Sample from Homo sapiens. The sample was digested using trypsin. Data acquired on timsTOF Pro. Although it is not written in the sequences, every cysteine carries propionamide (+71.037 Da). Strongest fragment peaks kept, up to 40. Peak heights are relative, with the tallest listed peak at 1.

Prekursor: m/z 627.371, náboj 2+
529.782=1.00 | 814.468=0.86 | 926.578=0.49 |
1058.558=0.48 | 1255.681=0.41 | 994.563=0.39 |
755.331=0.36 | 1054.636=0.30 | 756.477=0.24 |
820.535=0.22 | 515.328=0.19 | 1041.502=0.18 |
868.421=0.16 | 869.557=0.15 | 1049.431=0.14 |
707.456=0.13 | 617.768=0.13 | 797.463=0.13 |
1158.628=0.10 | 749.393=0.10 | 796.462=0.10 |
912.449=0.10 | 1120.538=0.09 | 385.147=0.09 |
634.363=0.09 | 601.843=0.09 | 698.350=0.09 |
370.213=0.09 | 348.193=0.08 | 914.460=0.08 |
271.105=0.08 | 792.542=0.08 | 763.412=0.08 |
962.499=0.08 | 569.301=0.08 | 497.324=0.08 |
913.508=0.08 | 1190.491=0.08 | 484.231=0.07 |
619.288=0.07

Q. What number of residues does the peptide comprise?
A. 11 residues.

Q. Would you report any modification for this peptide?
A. No reportable modification.

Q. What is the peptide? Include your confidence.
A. AQQGLQLQVLR
ID confidence: 0.99

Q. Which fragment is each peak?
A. 515.328 is y4, 756.477 is y6, 869.557 is y7, 926.578 is y8, 1054.636 is y9